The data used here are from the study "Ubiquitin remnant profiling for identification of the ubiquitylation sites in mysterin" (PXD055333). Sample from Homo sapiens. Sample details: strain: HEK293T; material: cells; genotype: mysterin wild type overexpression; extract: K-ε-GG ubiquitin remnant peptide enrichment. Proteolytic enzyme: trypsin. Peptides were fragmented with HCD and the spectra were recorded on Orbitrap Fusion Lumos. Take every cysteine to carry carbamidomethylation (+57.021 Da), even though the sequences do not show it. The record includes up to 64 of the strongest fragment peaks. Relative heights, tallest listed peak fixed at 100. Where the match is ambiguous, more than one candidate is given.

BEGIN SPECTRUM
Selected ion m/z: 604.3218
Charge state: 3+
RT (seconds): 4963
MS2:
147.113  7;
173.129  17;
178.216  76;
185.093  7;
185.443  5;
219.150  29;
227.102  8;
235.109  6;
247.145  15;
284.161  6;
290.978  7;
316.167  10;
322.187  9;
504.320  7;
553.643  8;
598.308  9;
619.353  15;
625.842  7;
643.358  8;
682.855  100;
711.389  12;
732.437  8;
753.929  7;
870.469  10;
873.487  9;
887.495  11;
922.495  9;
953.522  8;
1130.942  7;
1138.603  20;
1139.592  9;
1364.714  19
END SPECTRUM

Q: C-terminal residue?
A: Residue: arginine (R).

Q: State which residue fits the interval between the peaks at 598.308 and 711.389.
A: Spacing 113.081 -> leucine or isoleucine (L/I), residue mass 113.084.

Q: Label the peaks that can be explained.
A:
322.19 y2 +FR
598.31 y4 +FE
711.39 y5 +L
953.52 y6 +K[GG]
1138.60 y8 +GQ
1364.71 y10 +PE
682.86 y10 2+
247.15 b2 +VF
316.17 b3-H2O
219.15 a2
227.10 internal PE
235.11 internal FS

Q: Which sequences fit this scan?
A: {"VFSIPEGQK[GG]LFEFR": "99%"}

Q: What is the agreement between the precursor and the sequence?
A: Against the calculated m/z of 604.3211, the error is +1.2 ppm.

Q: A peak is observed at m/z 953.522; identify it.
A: The peak at m/z 953.522 belongs to y6, i.e. the last 6 residues (KLFEFR), charge 1+.

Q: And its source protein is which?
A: WD repeat domain phosphoinositide-interacting protein 2 (WIPI2, Q9Y4P8), residues 229 to 242.

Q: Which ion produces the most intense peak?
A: m/z 682.855: y10 2+, the last 10 residues (PEGQKLFEFR), charge 2+.